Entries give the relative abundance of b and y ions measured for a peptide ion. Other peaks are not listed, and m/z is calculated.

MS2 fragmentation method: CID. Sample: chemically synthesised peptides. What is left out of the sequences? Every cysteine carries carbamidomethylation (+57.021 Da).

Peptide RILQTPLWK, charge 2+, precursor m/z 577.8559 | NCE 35
270.192 4 b2
333.192 30 y2
355.221 2 b6 2+
383.277 3 b3
446.276 2 y3
504.803 15 b8 2+
511.335 11 b4
543.329 21 y4
612.383 27 b5
644.377 4 y5
822.520 100 b7
885.519 2 y7
998.603 3 y8
1008.599 40 b8

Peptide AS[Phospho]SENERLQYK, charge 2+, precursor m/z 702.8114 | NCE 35
310.176 23 y2
326.075 2 b3
354.214 2 y5 2+
418.735 3 y6 2+
427.656 2 b7 2+
438.235 9 y3
455.117 3 b4
475.756 14 y7 2+
484.198 1 b8 2+
540.278 100 y8 2+
548.227 8 b9 2+
551.319 16 y4
569.160 3 b5
629.759 34 b10 2+
667.293 12 y10 2+
707.420 10 y5
836.462 6 y6
854.304 6 b7
950.505 18 y7
967.388 12 b8
1079.548 26 y8
1095.447 24 b9
1258.510 15 b10

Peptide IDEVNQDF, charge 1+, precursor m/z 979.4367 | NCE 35
358.161 6 b3
409.172 2 y3
457.229 8 b4
523.215 28 y4
571.272 11 b5
622.283 7 y5
699.331 39 b6
751.326 3 y6
814.358 100 b7
866.353 2 y7

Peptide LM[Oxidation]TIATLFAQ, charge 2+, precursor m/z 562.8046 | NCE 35
218.114 4 y2
261.127 5 b2
362.174 5 b3
365.182 22 y3
475.258 38 b4
478.266 27 y4
546.296 100 b5
579.314 14 y5
647.343 49 b6
650.351 12 y6
760.427 53 b7
763.435 4 y7
864.483 8 y8
907.496 47 b8
978.533 48 b9
1011.518 3 y9

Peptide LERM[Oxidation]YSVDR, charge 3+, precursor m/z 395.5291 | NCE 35
175.119 8 y1
195.111 2 y3 2+
200.121 2 b3 2+
238.627 1 y4 2+
243.134 6 b2
273.639 3 b4 2+
290.146 8 y2
320.158 4 y5 2+
355.171 7 b5 2+
389.214 100 y3
448.221 2 b7 2+
471.727 27 y7 2+
476.246 16 y4
505.734 4 b8 2+
536.248 33 y8 2+
546.270 3 b4
639.310 3 y5
709.334 1 b5

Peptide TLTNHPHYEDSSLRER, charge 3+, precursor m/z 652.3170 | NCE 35
215.139 4 b2
330.693 1 y5 2+
374.209 39 y6 2+
430.230 3 b4
431.723 10 y7 2+
460.263 2 y3
496.244 2 y8 2+
547.257 8 b9 2+
567.289 18 b5
573.347 6 y4
577.775 6 y9 2+
604.770 3 b10 2+
646.305 41 y10 2+
660.379 2 y5
694.831 84 y11 2+
747.411 6 y6
748.344 4 b13 2+
763.361 19 y12 2+
820.382 28 y13 2+
826.395 2 b14 2+
862.438 9 y7
870.906 100 y14 2+
890.916 15 b15 2+
927.448 1 y15 2+
991.480 3 y8
1093.506 2 b9
1208.533 9 b10